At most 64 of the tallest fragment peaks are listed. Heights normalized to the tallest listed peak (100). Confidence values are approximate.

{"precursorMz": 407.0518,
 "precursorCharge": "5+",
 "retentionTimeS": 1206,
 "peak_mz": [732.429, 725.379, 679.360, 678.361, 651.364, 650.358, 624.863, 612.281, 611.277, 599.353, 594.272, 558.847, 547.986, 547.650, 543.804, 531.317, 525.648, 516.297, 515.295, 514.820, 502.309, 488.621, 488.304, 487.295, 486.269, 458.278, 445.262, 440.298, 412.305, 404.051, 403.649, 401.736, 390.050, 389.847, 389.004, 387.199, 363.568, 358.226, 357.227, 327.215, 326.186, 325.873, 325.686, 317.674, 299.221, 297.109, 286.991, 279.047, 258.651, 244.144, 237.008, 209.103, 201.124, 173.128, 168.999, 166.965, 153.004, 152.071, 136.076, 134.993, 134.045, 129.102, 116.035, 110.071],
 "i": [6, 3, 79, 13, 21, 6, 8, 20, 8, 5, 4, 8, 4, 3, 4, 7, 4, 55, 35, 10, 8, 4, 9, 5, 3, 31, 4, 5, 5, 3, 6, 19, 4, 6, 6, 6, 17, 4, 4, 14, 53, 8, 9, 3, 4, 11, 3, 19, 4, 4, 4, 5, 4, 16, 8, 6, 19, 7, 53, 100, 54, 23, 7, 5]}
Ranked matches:
#1 RGIIKSKGYILQAKRRGS | 90%
Elemental formula: C89H159N31O23 | Calculated monoisotopic mass: 2030.2225 Da | Precursor mass error: +0.1 ppm | Bonds covered: 7 of 17 | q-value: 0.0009 | Protein: Glutamate--cysteine ligase regulatory subunit (GCLM, P48507) | Precursor neutral mass: 2030.223 Da
Explained peaks: immonium Y (136.08); a3 (299.22); b3 (327.22); y7^2 (401.74); prec-17^5 (403.65); a4 (412.31); b4 (440.30); y8^2 (458.28); y13^3 (488.62); b9^2 (502.31); y9^2 (514.82); y14^3 (531.32); b10^2 (558.85); y11^2 (624.86); y13^2 (732.43)

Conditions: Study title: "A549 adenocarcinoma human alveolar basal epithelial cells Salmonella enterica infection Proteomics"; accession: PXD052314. The study's record names Escherichia coli and Homo sapiens. Recorded for this sample: strain: A549; material: cells. The experiment did not involve protease digestion of the sample. MS2 spectra: HCD, acquired on Orbitrap Exploris 480.